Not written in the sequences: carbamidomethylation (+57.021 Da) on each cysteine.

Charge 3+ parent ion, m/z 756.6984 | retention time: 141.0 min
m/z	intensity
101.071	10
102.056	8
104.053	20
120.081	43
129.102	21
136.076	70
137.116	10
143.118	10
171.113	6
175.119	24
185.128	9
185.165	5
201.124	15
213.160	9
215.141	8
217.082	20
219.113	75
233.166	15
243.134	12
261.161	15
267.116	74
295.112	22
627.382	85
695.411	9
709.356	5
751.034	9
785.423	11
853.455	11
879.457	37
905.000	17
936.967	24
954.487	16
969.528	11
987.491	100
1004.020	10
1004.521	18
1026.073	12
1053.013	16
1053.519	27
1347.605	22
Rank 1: YMTDGMLLREAMNDPLLER 90%
Elemental formula: C96H158N26O31S3 | Monoisotopic mass: 2267.0748 Da | Error: -0.6 ppm | Matched intensity: 59% | Backbone bonds with an ion: 8 of 18 | Protein match: ATP-dependent RNA helicase DHX15 (DHX15, O43143) | Protein positions: 235-253 | Organism: Homo sapiens | Stretches of unproven order: G5-M6, L7-A11, M12-D14, P15-E18
Annotation: imm E = 102.056 | imm M = 104.053 | imm Y = 136.076 | y1 = 175.119 | internal LE-CO = 215.141 | internal TD = 217.082 | internal LE = 243.134 | a2 = 267.116 | b2 = 295.112 | y5 = 627.382 | y13^2+ = 785.423 | y15^2+ = 879.457 | y16^2+ = 936.967 | y8 = 987.491 | y18^2+ = 1053.013 | y18^2+ isotope = 1053.519

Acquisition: Taxon: Homo sapiens. A method paper presenting a Bayesian model for differential expression in labelling-based quantitative proteomics, which analyses peptide-level ratios. These runs belong to a benchmark in which the UPS1 standard protein mixture was spiked in at different amounts, so the differential expression states are known. The sample: material: UPS1 protein standard spike-in; dose: 600 fmol UPS1; method: Q Exactive shotgun LC-MS/MS. Digestion: trypsin. How were the ions fragmented? By HCD.